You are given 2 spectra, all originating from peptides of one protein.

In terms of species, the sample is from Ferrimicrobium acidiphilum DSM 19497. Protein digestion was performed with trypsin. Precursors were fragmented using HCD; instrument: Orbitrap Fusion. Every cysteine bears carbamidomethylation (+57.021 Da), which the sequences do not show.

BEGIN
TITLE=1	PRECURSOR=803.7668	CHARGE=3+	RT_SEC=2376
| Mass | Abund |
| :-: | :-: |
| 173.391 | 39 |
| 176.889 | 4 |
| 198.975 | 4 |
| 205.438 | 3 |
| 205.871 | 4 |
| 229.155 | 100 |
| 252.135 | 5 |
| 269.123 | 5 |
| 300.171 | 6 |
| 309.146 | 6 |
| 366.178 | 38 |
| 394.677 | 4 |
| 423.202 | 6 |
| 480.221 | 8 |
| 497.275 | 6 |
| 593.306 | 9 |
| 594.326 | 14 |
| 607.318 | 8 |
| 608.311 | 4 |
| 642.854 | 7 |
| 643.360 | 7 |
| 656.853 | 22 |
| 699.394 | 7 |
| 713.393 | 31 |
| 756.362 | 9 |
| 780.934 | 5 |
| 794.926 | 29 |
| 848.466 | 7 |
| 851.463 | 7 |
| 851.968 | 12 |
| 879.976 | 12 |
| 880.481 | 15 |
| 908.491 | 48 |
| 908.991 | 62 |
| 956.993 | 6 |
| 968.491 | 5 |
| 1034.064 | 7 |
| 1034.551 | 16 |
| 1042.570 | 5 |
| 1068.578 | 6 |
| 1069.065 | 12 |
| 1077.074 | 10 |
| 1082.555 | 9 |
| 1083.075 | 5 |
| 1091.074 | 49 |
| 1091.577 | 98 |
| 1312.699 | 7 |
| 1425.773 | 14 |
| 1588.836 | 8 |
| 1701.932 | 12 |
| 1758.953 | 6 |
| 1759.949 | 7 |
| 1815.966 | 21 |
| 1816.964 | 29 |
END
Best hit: WLVQALHGHGNVIYLGGPPGNPI 99%
Peak identities:
| m/z | ion |
|---|---|
| 229.16 | y2 |
| 252.14 | int(GPP) |
| 269.12 | int(PGN) |
| 300.17 | b2 |
| 366.18 | int(PPGN) |
| 497.28 | y5 |
| 594.33 | y6 |
| 607.32 | b11^2+ |
| 656.85 | b12^2+ |
| 713.39 | b13^2+ |
| 794.93 | b14^2+ |
| 851.46 | b15^2+ |
| 851.97 | b15^2+ 13C |
| 879.98 | b16^2+ |
| 880.48 | b16^2+ 13C |
| 908.49 | b17^2+ |
| 908.99 | b17^2+ 13C |
| 1034.06 | b20^2+ |
| 1042.57 | b9 |
| 1082.56 | b10-NH3 |
| 1091.07 | b21^2+ |
| 1091.58 | b21^2+ 13C |
| 1312.70 | b12 |
| 1425.77 | b13 |
| 1588.84 | b14 |
| 1701.93 | b15 |
| 1758.95 | b16 |
| 1759.95 | b16 13C |
| 1815.97 | b17 |
| 1816.96 | b17 13C |

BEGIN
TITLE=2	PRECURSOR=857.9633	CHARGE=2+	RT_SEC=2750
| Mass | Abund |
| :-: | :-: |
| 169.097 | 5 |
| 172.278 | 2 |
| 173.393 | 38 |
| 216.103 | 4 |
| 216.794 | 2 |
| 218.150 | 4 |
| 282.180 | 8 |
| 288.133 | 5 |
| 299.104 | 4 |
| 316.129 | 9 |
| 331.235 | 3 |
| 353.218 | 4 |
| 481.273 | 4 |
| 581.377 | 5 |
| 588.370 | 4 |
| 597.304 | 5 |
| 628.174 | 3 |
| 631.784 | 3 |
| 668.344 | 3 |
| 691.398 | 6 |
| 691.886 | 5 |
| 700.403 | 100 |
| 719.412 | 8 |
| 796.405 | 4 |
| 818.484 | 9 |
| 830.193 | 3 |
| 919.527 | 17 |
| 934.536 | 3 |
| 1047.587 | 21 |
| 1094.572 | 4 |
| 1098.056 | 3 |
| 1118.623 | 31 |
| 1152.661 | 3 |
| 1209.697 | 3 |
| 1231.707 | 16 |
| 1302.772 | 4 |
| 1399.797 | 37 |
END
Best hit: WEPALAQTVMSGLLAK 99%
Peak identities:
| m/z | ion |
|---|---|
| 169.10 | int(PA) |
| 218.15 | y2 |
| 282.18 | int(PAL) |
| 288.13 | a2 |
| 316.13 | b2 |
| 331.24 | y3 |
| 353.22 | int(PALA) |
| 588.37 | y6 |
| 597.30 | b5 |
| 668.34 | b6 |
| 691.40 | y14-H2O^2+ |
| 691.89 | y14-NH3^2+ |
| 700.40 | y14^2+ |
| 719.41 | y7 |
| 796.41 | b7 |
| 818.48 | y8 |
| 919.53 | y9 |
| 1047.59 | y10 |
| 1118.62 | y11 |
| 1231.71 | y12 |
| 1399.80 | y14 |

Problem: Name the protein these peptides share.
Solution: Periplasmic binding protein domain-containing protein (FEAC_28220, A0A0D8FQN3).

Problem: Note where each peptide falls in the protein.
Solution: WLVQALHGHGNVIYLGGPPGNPI (189-211), WEPALAQTVMSGLLAK (245-260).

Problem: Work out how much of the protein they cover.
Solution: Residue count: 39 covered of 398 total (10%).